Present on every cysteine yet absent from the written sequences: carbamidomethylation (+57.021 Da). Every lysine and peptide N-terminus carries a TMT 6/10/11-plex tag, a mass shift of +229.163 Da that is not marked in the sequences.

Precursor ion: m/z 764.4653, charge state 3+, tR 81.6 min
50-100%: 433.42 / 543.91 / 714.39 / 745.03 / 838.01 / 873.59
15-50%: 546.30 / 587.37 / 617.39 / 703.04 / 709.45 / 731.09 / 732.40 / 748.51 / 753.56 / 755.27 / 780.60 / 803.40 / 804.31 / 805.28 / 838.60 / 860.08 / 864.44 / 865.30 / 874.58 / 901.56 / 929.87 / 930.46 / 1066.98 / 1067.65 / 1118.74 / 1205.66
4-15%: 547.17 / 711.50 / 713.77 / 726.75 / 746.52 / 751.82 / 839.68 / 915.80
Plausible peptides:
* KLLTGDSPFAAN[+0.9840]ALGK, 0.99
Modifications: deamidation on N12 | Chemical formula: C96[13C]12H178N21[15N]3O29 | Theoretical neutral mass: 2290.3505 Da | Mass error: +10.3 ppm | Cleavages seen: 9 of 15 | From protein: Protein/nucleic acid deglycase HchA (hchA, Q8XB78) | Residues: 256-271 | Protein's organism: Escherichia coli
Peak identities: y2 (433.42), b6(2+) (543.91), y3 (546.30), y3+i (547.17), b1 (587.37), y4 (617.39), b9(2+) (709.45), y5-H2O (714.39), y13-H2O(2+) (731.09), y5 (732.40), b10(2+) (745.03), b11(2+) (780.60), y6 (803.40), b12(2+) (838.01), b13-H2O(2+) (864.44), b13(2+) (873.59), b14(2+) (929.87), y9 (1118.74), y10 (1205.66)

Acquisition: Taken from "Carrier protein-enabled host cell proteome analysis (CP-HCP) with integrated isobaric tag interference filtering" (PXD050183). Species: Escherichia coli. The study tests how a high-abundance recombinant protein (BSA) interferes with quantification of E. coli host cell proteins in TMT-multiplexed carrier-proteome experiments. It compares MS2 and MS3 (SPS with real-time search) acquisition methods and introduces an interference detection channel to flag co-isolation and co-fragmentation. Protease for the digest: trypsin. Instrument: Orbitrap Fusion, CID. Fragment m/z values are accurate only to about 0.5.